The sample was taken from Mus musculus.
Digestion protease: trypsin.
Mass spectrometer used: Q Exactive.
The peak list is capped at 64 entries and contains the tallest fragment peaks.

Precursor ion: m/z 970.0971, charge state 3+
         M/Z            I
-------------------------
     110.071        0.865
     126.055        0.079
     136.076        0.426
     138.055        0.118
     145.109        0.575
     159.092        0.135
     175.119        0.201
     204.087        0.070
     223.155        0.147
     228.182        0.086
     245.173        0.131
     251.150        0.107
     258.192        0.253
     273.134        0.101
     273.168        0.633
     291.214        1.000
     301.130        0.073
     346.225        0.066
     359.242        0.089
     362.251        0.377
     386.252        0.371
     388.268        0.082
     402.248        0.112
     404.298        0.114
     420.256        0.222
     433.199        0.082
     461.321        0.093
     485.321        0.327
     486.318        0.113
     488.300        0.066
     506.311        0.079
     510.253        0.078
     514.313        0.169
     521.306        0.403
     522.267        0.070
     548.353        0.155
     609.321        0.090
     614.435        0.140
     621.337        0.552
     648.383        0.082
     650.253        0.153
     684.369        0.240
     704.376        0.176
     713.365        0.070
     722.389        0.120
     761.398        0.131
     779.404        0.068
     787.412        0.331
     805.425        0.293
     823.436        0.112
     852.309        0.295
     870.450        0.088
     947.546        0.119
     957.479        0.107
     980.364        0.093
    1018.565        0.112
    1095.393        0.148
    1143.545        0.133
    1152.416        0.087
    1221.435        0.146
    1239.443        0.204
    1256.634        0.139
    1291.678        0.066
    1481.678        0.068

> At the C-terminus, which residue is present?
K, that is, lysine.

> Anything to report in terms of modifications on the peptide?
Yes. To be listed: an iTRAQ 4-plex tag on the N-terminus, carbamidomethylation on C2, carbamidomethylation on C4 and an iTRAQ 4-plex tag on K22.

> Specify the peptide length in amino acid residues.
It has 22 residues.

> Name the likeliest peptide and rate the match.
{"(itraq4)-QC(cam)GC(cam)SDQDGSYHLLGESWYTEK(itraq4)": "confident"}

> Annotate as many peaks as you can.
110.071: imm H; 136.076: imm Y; 145.109: cleaved tag; 159.092: imm W; 223.155: int. HL-CO; 245.173: a1; 251.150: int. HL; 273.134: int. YH-CO; 273.168: b1; 291.214: y1; 301.130: int. YH; 402.248: y2-H2O; 420.256: y2; 433.199: b2; 521.306: y3; 650.253: b4; 684.369: y4; 852.309: b6; 870.450: y5; 957.479: y6; 980.364: b7; 1095.393: b8; 1143.545: y8; 1152.416: b9; 1221.435: b10-H2O; 1239.443: b10; 1256.634: y9

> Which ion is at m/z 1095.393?
m/z 1095.393: b8, the first 8 residues (QCGCSDQD), charge 1+.

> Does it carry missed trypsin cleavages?
None.

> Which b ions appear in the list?
b1, b2, b4, b6, b7, b8, b9 and b10.

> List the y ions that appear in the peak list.
y1, y2, y3, y4, y5, y6, y8 and y9.